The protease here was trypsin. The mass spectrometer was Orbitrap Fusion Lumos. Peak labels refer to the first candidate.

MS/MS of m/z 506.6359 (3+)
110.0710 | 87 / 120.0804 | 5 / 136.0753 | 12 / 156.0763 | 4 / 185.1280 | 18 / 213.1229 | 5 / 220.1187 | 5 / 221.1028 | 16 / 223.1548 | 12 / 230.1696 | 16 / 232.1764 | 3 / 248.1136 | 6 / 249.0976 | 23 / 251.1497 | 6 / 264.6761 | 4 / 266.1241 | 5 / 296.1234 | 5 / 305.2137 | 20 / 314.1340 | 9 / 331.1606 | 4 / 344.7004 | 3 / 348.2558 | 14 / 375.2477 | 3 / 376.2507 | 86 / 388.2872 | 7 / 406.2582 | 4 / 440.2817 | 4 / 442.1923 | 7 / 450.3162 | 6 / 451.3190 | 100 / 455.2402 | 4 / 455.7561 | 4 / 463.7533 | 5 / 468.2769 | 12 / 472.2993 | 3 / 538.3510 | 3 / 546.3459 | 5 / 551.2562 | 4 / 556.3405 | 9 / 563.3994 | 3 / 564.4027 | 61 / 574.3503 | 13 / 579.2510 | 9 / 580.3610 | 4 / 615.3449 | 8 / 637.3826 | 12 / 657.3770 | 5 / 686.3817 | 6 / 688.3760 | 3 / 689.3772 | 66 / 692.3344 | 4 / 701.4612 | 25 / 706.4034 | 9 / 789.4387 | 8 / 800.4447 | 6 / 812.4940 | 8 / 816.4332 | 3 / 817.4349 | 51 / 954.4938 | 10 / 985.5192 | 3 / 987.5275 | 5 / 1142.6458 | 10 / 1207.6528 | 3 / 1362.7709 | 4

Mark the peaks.
451.3190 = y1 +K(tmtpro), 564.4027 = y2 +I, 701.4612 = y3 +H, 1142.6458 = y7, 376.2507 = b1 +(tmtpro)-A, 574.3503 = b3 +PT, 689.3772 = b4 +D, 817.4349 = b5 +Q, 954.4938 = b6 +H, 812.4940 = y4-NH3, 556.3405 = b3-H2O, 348.2558 = a1, 789.4387 = a5, 223.1548 = int(HI-CO), 251.1497 = int(HI), 266.1241 = int(QH), 296.1234 = int(PTD-H2O), 314.1340 = int(PTD), 442.1923 = int(PTDQ), 579.2510 = int(PTDQH), 692.3344 = int(PTDQHI), 110.0710 = Imm-H, 305.2137 = tag ion

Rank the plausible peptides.
(tmtpro)-APTDQHIK(tmtpro) 99%

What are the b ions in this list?
b1, b3, b4, b5 and b6.

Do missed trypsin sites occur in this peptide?
None present.

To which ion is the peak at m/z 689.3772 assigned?
Peak m/z 689.3772 -> b4: the first 4 residues (APTD), charge 1+.